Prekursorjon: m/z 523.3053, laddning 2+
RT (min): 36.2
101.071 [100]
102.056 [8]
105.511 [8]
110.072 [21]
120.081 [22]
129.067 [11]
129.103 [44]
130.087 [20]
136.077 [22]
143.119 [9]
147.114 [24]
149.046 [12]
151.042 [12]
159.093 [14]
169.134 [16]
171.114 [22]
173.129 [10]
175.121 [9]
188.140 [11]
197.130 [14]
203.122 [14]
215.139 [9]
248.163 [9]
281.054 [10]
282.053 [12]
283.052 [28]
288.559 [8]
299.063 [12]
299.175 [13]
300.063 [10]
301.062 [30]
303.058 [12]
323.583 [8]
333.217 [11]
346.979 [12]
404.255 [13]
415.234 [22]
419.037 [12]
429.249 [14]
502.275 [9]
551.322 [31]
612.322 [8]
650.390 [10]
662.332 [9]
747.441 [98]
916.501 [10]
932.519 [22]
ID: LGQPVFASVK
Match probability: 0.99
Monoisotopic mass: 1044.5968 Da
Precursor error: -0.7 ppm
Share of listed intensity explained: 55%
Cleavages seen: 8 of 9
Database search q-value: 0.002
Neutral mass: 1044.596 Da
Termini: one end was not made by the enzyme
Residues the ladder does not order: S8-V9
Marked peaks:
101.071 [100] = imm Q
102.056 [8] = n/a
105.511 [8] = n/a
110.072 [21] = n/a
120.081 [22] = imm F
129.067 [11] = n/a
129.103 [44] = y1-H2O
130.087 [20] = y1-NH3
136.077 [22] = n/a
143.119 [9] = a2
147.114 [24] = y1
149.046 [12] = n/a
151.042 [12] = n/a
159.093 [14] = n/a
169.134 [16] = n/a
171.114 [22] = b2
173.129 [10] = n/a
175.121 [9] = n/a
188.140 [11] = n/a
197.130 [14] = n/a
203.122 [14] = n/a
215.139 [9] = n/a
248.163 [9] = n/a
281.054 [10] = n/a
282.053 [12] = n/a
283.052 [28] = n/a
288.559 [8] = n/a
299.063 [12] = n/a
299.175 [13] = b3
300.063 [10] = n/a
301.062 [30] = n/a
303.058 [12] = n/a
323.583 [8] = n/a
333.217 [11] = y3
346.979 [12] = n/a
404.255 [13] = y4
415.234 [22] = internal PVFA
419.037 [12] = n/a
429.249 [14] = y8-H2O 2+
502.275 [9] = n/a
551.322 [31] = y5
612.322 [8] = n/a
650.390 [10] = y6
662.332 [9] = n/a
747.441 [98] = y7
916.501 [10] = n/a
932.519 [22] = y9

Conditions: The material is from Saccharomyces cerevisiae. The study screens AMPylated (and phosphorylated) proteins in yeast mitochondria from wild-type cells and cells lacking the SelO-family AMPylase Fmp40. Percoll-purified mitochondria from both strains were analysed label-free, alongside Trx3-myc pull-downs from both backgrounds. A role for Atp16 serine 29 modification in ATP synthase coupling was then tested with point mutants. Percoll-gradient purified mitochondria from YPGlyA-grown cells, guanidine lysis, acetone precipitation, tryptic digestion; Evosep One with Orbitrap Exploris 480, DDA positive mode; searches include phosphoadenosine (HKSTY) and phosphorylation variable modifications. Sample conditions: material: mitochondria; genotype: wild type; method: Orbitrap Exploris 480, DDA positive mode. Digestion enzyme: trypsin. These are HCD spectra.